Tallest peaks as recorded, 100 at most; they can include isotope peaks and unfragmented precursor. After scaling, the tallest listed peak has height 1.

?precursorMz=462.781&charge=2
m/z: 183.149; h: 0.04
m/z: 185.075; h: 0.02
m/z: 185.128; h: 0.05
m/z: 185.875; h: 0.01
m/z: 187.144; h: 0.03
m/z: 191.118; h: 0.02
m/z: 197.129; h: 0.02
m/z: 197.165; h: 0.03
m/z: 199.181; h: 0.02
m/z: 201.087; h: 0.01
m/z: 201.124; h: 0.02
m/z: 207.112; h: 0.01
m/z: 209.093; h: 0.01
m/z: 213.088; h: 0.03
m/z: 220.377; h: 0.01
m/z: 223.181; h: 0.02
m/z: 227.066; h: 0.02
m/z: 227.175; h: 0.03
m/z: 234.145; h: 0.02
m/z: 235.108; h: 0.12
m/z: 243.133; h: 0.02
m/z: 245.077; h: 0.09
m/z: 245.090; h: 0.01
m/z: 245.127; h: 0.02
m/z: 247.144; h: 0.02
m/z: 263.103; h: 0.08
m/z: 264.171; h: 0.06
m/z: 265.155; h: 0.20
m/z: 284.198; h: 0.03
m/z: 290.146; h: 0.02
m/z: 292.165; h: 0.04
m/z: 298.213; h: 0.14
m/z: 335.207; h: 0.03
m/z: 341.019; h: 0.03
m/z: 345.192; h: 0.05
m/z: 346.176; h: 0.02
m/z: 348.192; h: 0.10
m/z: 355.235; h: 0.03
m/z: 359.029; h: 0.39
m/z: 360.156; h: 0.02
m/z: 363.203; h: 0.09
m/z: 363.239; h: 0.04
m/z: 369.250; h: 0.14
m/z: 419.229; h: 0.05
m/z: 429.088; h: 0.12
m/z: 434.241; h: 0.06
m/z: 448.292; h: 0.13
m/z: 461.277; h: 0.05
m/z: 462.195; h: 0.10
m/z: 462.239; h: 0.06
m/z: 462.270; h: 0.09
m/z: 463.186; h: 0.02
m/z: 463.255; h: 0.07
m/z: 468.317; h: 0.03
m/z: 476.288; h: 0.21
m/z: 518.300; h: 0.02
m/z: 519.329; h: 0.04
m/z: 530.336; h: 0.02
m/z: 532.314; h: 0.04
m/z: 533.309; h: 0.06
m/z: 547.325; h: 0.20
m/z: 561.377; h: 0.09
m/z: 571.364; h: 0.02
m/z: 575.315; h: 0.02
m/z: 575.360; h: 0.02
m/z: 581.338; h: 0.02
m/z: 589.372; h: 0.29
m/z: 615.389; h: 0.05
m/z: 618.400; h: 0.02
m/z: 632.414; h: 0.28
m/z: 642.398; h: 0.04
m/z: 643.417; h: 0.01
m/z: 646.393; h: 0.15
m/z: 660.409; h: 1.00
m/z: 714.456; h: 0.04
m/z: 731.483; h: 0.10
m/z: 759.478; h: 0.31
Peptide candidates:
1. KYAILAVF [99%]
Calculated monoisotopic mass: 923.5480 Da
Share of listed intensity explained: 60%
Protein: Coatomer subunit beta (SEC26, P41810)
Measured neutral mass: 923.547 Da
Stretches of unproven order: K1-Y2
Explained peaks: b6 = 660.409, b7 = 759.478, b5 = 589.372, a6 = 632.414, b4 = 476.288, y2 = 265.155, internal-AIL = 298.213, internal-AILA = 369.250, a4 = 448.292, internal-YA = 235.108, a7 = 731.483, internal-YAI = 348.192, a5 = 561.377, b3 = 363.203, a2 = 264.171, b3-H2O = 345.192, internal-YAIL = 461.277, internal-AI = 185.128, b6-H2O = 642.398, b2 = 292.165, internal-IL = 227.175, a3 = 335.207, internal-LAV = 284.198, internal-IL-CO = 199.181, b5-H2O = 571.364, b3-NH3 = 346.176, y2-H2O = 247.144, internal-YA-CO = 207.112

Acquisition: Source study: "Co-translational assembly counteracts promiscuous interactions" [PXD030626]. Species sampled: Saccharomyces cerevisiae. enzyme=trypsin. Spectra from Orbitrap Fusion Lumos. The software merged each recognised isotope cluster into one peak at charge 1.